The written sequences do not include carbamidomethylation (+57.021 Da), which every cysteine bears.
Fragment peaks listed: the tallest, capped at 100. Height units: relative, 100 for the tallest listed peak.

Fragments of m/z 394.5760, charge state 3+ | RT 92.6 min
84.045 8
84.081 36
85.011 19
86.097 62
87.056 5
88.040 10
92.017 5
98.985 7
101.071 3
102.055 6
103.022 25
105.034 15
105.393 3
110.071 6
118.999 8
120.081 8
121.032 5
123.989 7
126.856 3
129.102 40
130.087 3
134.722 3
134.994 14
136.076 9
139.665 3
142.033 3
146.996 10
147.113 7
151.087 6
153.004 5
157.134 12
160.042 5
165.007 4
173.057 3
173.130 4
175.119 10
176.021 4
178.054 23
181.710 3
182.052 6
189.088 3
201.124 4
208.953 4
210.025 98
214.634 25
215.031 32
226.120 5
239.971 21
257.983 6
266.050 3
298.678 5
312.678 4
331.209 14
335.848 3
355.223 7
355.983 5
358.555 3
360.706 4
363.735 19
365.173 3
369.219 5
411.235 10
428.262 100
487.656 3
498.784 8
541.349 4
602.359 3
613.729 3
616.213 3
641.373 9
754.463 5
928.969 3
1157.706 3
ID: NKKGVNLPGVR 99%
Modified residues: none; Elemental formula: C51H92N18O14; Precursor mass error: +1.8 ppm; Matched intensity: 35%; Bonds covered: 5 of 10; Source protein: Pyruvate kinase (pyk, Q99TG5); Organism: Staphylococcus aureus; Observed mass: 1180.706 Da; Order not shown by the fragments: N1-G4, V5-N6, G9-V10
Marked peaks:
175.119  y1
331.209  y3
541.349  y5
428.262  b4
214.634  b4^2
641.373  b6
754.463  b7
226.120  b2-NH3
411.235  b4-NH3
312.678  b6-NH3^2
369.219  b7-NH3^2
87.056  a1
84.081  K-NH3 immonium
86.097  L/I immonium

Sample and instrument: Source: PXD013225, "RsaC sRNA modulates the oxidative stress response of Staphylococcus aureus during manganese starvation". The sample material stems from Staphylococcus aureus. Experimental condition: material: cytoplasmic proteins; method: label-free nanoLC-MS/MS. The protease here was trypsin.